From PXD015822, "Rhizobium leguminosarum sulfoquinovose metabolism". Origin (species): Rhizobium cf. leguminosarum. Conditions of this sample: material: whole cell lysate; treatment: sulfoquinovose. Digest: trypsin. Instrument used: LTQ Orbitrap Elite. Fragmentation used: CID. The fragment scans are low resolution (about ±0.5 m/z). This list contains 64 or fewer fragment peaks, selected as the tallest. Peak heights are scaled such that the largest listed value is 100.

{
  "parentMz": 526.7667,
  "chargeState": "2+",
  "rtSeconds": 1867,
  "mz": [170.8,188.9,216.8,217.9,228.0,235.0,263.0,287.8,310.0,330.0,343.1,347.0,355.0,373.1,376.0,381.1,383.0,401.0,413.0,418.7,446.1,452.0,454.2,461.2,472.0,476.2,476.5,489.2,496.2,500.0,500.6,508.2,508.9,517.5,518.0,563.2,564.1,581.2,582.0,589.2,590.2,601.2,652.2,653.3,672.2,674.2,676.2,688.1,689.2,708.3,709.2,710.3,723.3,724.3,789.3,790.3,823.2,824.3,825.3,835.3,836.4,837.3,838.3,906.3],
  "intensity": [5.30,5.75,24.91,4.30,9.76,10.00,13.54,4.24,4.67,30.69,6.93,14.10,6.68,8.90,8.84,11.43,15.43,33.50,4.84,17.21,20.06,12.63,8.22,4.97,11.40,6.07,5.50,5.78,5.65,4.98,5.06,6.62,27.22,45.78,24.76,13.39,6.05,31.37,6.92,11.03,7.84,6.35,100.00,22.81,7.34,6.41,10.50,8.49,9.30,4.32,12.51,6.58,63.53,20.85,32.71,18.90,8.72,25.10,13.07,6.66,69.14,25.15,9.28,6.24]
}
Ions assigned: [(381.1, "y3 +YAK"), (452.0, "y4 +A"), (581.2, "y5 +E"), (652.2, "y6 +A"), (723.3, "y7 +A"), (836.4, "y8 +L"), (418.7, "y8++"), (476.2, "y9++ +D"), (216.8, "b2 +TD"), (330.0, "b3 +L"), (401.0, "b4 +A"), (472.0, "b5 +A"), (601.2, "b6 +E"), (672.2, "b7 +A"), (835.3, "b8 +Y"), (906.3, "b9 +A"), (563.2, "y5-H2O"), (383.0, "b4-H2O"), (454.2, "b5-H2O"), (188.9, "a2"), (373.1, "a4"), (517.5, "precursor-H2O++"), (582.0, "y5 isotope"), (653.3, "y6 isotope"), (724.3, "y7 isotope"), (837.3, "y8 isotope")]
Possible identities:
#1 TDLAAEAYAK (very high, 99%)
PTMs: none
Formula: C46H73N11O17
Theoretical neutral mass: 1051.5186 Da
Intensity explained: 61%
Observed mass: 1051.519 Da
Stretches of unproven order: none